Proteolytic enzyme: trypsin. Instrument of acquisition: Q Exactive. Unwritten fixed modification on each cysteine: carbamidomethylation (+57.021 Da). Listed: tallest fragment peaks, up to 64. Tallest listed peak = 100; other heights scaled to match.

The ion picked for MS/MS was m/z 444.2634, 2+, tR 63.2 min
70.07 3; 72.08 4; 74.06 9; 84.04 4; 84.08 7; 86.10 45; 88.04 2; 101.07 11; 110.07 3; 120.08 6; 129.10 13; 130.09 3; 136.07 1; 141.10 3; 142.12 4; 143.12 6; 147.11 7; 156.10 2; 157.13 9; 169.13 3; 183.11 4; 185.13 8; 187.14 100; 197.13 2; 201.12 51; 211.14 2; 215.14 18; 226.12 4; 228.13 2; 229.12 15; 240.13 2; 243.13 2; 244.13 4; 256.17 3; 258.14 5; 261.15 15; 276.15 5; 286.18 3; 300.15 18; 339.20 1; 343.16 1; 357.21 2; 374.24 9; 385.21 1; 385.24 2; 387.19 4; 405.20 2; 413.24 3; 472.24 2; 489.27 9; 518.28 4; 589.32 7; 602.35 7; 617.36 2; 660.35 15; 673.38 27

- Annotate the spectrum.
    147.11 y1 +K
  261.15 y2 +N
  374.24 y3 +L
  489.27 y4 +D
  602.35 y5 +I
  673.38 y6 +A
  215.14 b2 +TL
  286.18 b3 +A
  129.10 y1-H2O
  130.09 y1-NH3
  244.13 y2-NH3
  357.21 y3-NH3
  472.24 y4-NH3
  197.13 b2-H2O
  74.06 a1
  187.14 a2
  157.13 internal LA-CO
  185.13 internal LA
  201.12 internal ID-CO
  228.13 internal LN
  229.12 internal ID
  300.15 internal AID
  343.16 internal DLN
  413.24 internal LAID
  84.08 K-NH3 immonium
  86.10 L/I immonium
  88.04 D immonium

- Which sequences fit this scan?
  TLAIDLNK
P(correct): 0.99

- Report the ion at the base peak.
  m/z 187.14: a2, the first 2 residues (TL), charge 1+, minus CO.

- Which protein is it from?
  Failed axon connections-like protein (MEDL_21561, A0A8S3RD17), residues 117 to 124.

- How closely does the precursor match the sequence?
  The mass error is -0.2 ppm, as the calculated m/z is 444.2635.